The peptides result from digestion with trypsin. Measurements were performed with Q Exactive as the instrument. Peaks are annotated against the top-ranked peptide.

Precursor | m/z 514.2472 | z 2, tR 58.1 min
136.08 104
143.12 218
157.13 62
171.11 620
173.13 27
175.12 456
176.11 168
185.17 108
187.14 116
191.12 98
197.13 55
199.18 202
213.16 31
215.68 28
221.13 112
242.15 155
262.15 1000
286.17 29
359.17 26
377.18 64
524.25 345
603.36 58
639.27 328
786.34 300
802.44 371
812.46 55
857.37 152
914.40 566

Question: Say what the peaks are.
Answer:
- y1 +R, 175.12
- y2 +S, 262.15
- y3 +N[Deamidated], 377.18
- y4 +F, 524.25
- y5 +D, 639.27
- y6 +F, 786.34
- y7 +A, 857.37
- y8 +G, 914.40
- b2 +LG, 171.11
- b3 +A, 242.15
- y3-H2O, 359.17
- a2, 143.12

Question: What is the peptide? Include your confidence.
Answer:
  LGAFDFN[Deamidated]SR (0.99)

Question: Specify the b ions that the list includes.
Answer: b2 and b3.

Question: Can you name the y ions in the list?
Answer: y1, y2, y3, y4, y5, y6, y7 and y8.

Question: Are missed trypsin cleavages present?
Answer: No missed cleavages.